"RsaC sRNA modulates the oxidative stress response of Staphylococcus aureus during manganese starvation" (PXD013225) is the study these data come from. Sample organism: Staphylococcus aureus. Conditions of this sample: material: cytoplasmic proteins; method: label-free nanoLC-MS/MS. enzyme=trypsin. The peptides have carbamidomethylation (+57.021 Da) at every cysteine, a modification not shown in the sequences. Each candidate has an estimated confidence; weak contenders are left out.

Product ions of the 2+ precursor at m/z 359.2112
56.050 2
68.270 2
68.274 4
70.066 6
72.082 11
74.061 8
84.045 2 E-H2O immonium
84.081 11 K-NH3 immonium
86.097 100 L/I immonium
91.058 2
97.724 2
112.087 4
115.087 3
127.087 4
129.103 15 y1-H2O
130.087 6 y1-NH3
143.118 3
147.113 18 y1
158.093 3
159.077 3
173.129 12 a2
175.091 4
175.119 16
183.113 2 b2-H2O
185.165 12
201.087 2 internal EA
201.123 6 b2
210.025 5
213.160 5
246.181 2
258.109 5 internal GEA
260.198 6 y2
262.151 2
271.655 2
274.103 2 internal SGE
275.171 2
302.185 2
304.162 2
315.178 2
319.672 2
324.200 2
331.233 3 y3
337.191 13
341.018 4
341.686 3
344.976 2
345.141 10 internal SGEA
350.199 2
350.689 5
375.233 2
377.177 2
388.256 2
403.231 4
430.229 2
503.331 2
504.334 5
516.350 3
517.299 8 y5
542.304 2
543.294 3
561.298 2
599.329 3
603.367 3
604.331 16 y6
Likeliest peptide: LSGEAIK
Confidence: probable, 95%
Mods: none
Chemical formula: C31H56N8O11
Calculated mass: 716.4069 Da
Error: +1.4 ppm
Intensity explained: 56%
Bond coverage: 5 of 6
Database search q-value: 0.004
Protein match: Glycine--tRNA ligase (glyQS, P67034)
Location: 382-388
Species: Staphylococcus aureus